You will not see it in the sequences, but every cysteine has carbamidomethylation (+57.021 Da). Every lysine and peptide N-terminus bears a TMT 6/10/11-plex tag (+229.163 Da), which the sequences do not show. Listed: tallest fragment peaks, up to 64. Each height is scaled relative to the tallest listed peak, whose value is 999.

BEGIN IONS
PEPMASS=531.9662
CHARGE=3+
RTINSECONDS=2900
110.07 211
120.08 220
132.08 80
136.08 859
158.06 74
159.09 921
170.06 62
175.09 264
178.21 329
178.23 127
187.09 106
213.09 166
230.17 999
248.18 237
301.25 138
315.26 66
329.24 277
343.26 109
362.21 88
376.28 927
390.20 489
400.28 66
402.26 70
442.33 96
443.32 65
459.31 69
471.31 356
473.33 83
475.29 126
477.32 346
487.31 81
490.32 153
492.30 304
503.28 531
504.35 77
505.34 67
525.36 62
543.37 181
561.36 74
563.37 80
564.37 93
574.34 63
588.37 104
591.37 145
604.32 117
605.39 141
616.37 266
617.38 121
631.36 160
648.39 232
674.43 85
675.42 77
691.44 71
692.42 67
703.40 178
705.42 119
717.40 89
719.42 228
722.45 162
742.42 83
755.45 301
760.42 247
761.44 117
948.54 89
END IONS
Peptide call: CLISGWGNTK (prob. 0.99)
Calculated mass: 1592.8750 Da; Bond coverage: 9 of 9; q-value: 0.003; Observed mass: 1592.877 Da; Residues the ladder does not order: none
Matched peaks:
159.09  imm(W)
230.17  cleaved tag
362.21  a1
376.28  y1
390.20  b1
459.31  y2-H2O
475.29  a2
477.32  y2
503.28  b2
574.34  y3-NH3
588.37  a3
591.37  y3
616.37  b3
631.36  y4-NH3
648.39  y4
703.40  b4
760.42  b5

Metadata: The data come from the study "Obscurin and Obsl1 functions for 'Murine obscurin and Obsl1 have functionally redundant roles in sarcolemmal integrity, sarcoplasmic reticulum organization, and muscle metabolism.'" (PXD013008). The biological source of the sample is Mus musculus. Experimental condition: run type: fraction series; material: soleus muscle. For digestion, trypsin was used. Data were collected with HCD fragmentation on LTQ Orbitrap Elite.